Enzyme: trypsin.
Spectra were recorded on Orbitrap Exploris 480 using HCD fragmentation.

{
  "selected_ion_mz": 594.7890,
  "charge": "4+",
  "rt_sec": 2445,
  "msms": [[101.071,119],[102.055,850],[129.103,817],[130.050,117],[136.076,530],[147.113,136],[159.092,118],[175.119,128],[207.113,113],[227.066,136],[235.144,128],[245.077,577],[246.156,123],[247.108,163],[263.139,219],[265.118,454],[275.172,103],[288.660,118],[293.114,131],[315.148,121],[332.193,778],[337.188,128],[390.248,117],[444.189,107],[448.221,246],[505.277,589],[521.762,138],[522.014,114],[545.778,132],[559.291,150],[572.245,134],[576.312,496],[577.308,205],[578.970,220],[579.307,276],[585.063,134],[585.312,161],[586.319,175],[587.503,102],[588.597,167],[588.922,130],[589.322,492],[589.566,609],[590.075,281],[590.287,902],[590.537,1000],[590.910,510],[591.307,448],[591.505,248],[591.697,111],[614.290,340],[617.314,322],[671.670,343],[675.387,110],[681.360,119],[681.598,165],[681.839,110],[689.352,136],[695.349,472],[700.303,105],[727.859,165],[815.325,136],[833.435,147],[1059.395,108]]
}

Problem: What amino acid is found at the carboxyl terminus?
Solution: R (arginine).

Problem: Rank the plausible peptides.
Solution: EYAYDTKESAKDAAGTVADKSR
Conf.: almost certain

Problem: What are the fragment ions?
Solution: {"590.537": "precursor-NH3++++", "590.287": "precursor-H2O++++", "102.055": "a1", "505.277": "y4", "136.076": "immonium Y", "576.312": "y5", "695.349": "y20+++", "265.118": "a2", "671.670": "y19+++", "617.314": "y18+++", "579.307": "y17+++ 13C", "578.970": "y17+++", "559.291": "y5-NH3", "521.762": "y20++++", "545.778": "y11++", "293.114": "b2", "175.119": "y1", "288.660": "y5++", "390.248": "y3", "522.014": "y20++++ 13C", "675.387": "y6"}